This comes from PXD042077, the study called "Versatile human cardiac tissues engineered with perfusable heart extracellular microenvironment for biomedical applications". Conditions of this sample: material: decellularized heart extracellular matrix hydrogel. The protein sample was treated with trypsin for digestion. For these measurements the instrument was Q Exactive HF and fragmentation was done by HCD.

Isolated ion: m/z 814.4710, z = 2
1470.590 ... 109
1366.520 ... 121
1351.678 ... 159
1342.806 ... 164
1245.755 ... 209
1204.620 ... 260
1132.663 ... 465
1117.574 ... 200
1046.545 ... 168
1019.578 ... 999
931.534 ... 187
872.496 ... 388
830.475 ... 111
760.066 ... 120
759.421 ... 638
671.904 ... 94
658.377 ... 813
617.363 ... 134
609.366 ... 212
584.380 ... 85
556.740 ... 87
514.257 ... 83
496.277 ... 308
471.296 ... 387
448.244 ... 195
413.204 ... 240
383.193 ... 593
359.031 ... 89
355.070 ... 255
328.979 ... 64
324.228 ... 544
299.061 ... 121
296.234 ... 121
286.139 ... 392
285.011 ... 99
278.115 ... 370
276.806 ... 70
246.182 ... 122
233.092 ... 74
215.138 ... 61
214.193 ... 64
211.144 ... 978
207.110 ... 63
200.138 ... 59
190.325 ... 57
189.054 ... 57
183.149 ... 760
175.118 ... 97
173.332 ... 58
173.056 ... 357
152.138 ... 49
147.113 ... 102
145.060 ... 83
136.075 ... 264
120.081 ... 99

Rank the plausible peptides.
(+43.01)-ELPLIFITPLSDVK
How sure: 90%

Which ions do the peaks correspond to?
120.081 imm. F | 145.060 a1 | 147.113 y1 | 173.056 b1 | 183.149 internal LP-28 | 211.144 internal LP | 215.138 internal IT | 246.182 y2 | 286.139 b2 | 324.228 internal LPL | 383.193 b3 | 413.204 internal PLSD | 448.244 y4 | 471.296 internal PLIF | 496.277 b4 | 584.380 internal PLIFI | 609.366 b5 | 658.377 y6 | 671.904 y12^2 | 759.421 y7 | 1019.578 y9 | 1132.663 y10 | 1245.755 y11 | 1342.806 y12

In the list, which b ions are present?
b1, b2, b3, b4 and b5.

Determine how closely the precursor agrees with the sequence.
With a calculated m/z of 814.4689, the error comes to +2.6 ppm.